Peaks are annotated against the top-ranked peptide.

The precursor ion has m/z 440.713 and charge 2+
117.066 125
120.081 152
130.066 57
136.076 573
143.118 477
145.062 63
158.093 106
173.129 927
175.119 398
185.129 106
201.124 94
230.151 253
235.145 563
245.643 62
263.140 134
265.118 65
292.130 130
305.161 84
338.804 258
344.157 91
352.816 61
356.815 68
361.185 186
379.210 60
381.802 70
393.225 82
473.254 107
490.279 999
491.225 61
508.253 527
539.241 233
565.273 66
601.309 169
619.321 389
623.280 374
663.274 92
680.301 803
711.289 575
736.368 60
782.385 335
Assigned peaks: 175.119 -> y_1 +R; 361.185 -> y_3 +GE; 508.253 -> y_4 +F; 680.301 -> y_5 +D[Carbamidomethyl]; 201.124 -> b_2 +SL; 158.093 -> y_1-NH3; 344.157 -> y_3-NH3; 491.225 -> y_4-NH3; 663.274 -> y_5-NH3; 173.129 -> a_2; 120.081 -> F immonium
ID: SLD[Carbamidomethyl]FGER, probability 0.60; else [Carbamidomethyl]-SLDFGER, probability 0.30
Too few site-determining ions to place the modification firmly.
Observed mass: 879.411 Da

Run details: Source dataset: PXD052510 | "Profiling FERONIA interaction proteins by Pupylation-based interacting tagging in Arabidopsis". The biological material was derived from Arabidopsis thaliana. Conditions of this sample: strain: Col-0; extract: anti-FLAG immunoprecipitation of pupylated proteins. Cleavage enzyme: trypsin. For these measurements the instrument was Orbitrap Fusion Lumos and fragmentation was done by HCD.